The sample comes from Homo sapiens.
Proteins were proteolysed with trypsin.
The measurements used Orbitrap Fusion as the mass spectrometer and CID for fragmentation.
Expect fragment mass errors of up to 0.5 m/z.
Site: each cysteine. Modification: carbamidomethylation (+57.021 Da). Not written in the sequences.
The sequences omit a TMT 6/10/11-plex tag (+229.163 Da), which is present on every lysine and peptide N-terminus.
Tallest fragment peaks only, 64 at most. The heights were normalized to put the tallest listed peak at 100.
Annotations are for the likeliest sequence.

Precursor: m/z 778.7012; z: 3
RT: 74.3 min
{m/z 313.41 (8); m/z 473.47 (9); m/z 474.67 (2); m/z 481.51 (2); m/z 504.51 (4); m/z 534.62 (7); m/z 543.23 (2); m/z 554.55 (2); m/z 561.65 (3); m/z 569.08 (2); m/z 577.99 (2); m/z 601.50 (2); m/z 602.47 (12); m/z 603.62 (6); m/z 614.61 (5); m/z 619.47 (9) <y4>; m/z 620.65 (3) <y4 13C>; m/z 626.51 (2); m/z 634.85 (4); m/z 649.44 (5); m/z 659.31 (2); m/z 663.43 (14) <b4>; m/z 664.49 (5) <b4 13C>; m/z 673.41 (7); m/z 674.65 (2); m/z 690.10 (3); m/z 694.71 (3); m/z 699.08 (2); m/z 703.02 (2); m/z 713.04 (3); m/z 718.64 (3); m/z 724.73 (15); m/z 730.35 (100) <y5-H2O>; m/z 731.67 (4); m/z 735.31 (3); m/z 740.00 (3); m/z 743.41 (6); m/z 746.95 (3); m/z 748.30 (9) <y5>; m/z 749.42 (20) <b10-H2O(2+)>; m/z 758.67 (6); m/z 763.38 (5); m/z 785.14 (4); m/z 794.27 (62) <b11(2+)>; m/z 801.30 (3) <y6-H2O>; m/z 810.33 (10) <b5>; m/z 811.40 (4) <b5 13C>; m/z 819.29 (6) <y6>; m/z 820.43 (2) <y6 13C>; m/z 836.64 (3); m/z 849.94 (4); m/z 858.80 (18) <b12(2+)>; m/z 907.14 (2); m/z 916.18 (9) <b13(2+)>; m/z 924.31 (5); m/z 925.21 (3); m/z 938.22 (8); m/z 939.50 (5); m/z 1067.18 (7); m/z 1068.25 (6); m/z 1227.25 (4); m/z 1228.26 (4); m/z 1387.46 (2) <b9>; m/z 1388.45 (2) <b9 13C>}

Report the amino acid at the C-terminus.
That is alanine (A).

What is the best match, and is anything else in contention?
YNGVFQECCQAEDKGA
Match probability: 0.99
Runners-up: none close

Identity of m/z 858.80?
m/z 858.80 represents b12(2+), namely the first 12 residues (YNGVFQECCQAE), charge 2+.

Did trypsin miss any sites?
Missed sites: 1, after K14.

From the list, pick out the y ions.
y4, y5 and y6.